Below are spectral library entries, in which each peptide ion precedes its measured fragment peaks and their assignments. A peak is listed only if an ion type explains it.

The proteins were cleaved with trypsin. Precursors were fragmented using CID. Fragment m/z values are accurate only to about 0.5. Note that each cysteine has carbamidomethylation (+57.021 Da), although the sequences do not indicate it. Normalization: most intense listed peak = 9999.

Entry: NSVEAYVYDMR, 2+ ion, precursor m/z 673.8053
288.2 (2674) y2-H2O
301.3 (2252) b3
567.2 (2600) y4-NH3
584.2 (6183) y4
683.2 (2596) y5
763.3 (4357) b7
846.4 (5735) y6
917.4 (3862) y7
926.4 (2489) b8
1046.5 (9999) y8
1047.5 (3560) y8 M+1
Confidence: 99%

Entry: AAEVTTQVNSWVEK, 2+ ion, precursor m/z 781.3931
573.4 (1720) b6
648.3 (1981) y5
683.2 (1724) b7-H2O
701.2 (3240) b7
710.5 (1586) y12++
746.1 (5096) y13++
762.4 (5549) y6
772.1 (9999) prec-H2O++
800.5 (2425) b8
861.5 (3553) y7
989.5 (1924) y8
1090.5 (3389) y9
1091.5 (1479) y9 M+1
1191.5 (3544) y10
Confidence: 99%

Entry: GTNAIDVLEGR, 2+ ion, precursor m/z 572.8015
232.1 (2289) y2
361.1 (2416) y3
439.2 (1492) b5-H2O
457.2 (3228) b5
458.2 (1218) b5 M+1
474.3 (2340) y4
554.3 (4064) b6-H2O
555.4 (4495) y5-H2O or b6-NH3
563.5 (9999) prec-H2O++
688.4 (8827) y6
689.3 (2718) y6 M+1
801.5 (4774) y7
802.5 (1578) y7 M+1
872.5 (1305) y8
913.5 (2367) b9
Confidence: 99%

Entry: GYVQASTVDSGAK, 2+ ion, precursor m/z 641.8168
320.0 (670) b3
477.2 (1052) y5
482.4 (943) y10++
519.2 (1970) b5
531.8 (1640) y11++
576.2 (1180) y6
606.4 (3637) b6
632.9 (9999) prec-H2O++
677.4 (1069) y7
764.4 (2993) y8
765.5 (615) y8 M+1
788.5 (565) b8-H2O
806.3 (879) b8
835.4 (1966) y9
836.4 (691) y9 M+1
963.4 (1465) y10
1136.5 (775) b12
Confidence: 99%

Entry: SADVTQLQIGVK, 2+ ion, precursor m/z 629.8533
274.0 (1437) b3
303.1 (1876) y3
345.1 (1163) a4
373.1 (1941) b4
416.3 (2159) y4
544.4 (3073) y5
550.9 (1612) y10++
602.3 (1341) b6
620.5 (9999) prec-H2O++
657.4 (3293) y6
697.3 (1188) b7-H2O
715.3 (1616) b7
785.4 (4443) y7
886.5 (6269) y8
887.5 (2639) y8 M+1
956.5 (3042) b9
1112.6 (3545) b11
1113.6 (1699) b11 M+1
Confidence: 99%